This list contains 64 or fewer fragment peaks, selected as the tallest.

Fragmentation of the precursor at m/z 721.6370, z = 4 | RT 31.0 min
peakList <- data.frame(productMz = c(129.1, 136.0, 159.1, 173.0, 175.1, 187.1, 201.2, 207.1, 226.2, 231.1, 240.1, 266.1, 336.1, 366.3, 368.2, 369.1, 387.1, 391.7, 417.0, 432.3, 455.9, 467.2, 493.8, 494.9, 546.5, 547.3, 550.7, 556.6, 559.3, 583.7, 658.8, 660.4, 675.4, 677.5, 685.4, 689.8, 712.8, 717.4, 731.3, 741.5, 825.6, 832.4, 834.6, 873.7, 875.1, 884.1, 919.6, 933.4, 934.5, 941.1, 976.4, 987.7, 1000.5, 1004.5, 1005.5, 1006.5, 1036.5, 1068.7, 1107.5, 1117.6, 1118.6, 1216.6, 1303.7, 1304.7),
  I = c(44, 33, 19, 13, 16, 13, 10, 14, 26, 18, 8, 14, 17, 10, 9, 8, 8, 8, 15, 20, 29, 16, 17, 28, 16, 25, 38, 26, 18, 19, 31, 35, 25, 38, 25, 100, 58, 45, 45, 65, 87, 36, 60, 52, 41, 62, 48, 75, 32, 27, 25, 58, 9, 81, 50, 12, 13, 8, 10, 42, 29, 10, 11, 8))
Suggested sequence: KHFNTGPKPSSTAAGVSVIATTALDKER, 99%
Monoisotopic mass: 2882.5250 Da | Precursor mass error: -2.1 ppm | From protein: Serine/threonine-protein kinase DCLK1 (Dclk1, Q9JLM8) | Position in protein: 683-710 | Precursor neutral mass: 2882.519 Da
Labelled peaks: {"175.1": "y(1)", "207.1": "b(3) 2+", "266.1": "b(2)", "366.3": "y(6) 2+", "391.7": "b(7) 2+", "432.3": "y(3)", "455.9": "b(8) 2+", "467.2": "y(8) 2+", "547.3": "y(4)", "556.6": "b(17) 3+", "559.3": "y(10) 2+", "658.8": "y(20) 3+", "660.4": "y(5)", "677.5": "b(13) 2+", "685.4": "b(6)", "712.8": "b(14) 2+", "717.4": "p-H2O 4+", "731.3": "y(6)", "741.5": "b(15) 2+", "825.6": "b(17)-H2O 2+", "832.4": "y(7)", "834.6": "b(17) 2+", "873.7": "y(26) 3+", "875.1": "b(18)-H2O 2+", "884.1": "b(18) 2+", "933.4": "y(8)", "934.5": "y(8) M+1", "976.4": "b(20) 2+", "987.7": "y(20) 2+", "1004.5": "y(9)", "1005.5": "y(9) M+1", "1117.6": "y(10)", "1118.6": "y(10) M+1", "1216.6": "y(11)", "1303.7": "y(12)", "1304.7": "y(12) M+1"}

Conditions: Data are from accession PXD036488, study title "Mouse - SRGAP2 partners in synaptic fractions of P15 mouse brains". Organism: Mus musculus. The sample: strain: Swiss; material: brain synaptic membrane fraction; time: postnatal day 15; extract: co-immunoprecipitation, on-bead tryptic digest. Peptides were generated by digestion with trypsin. Recorded with HCD fragmentation (instrument: Orbitrap Fusion). Fragment masses are of low resolution, good to about 0.5 m/z.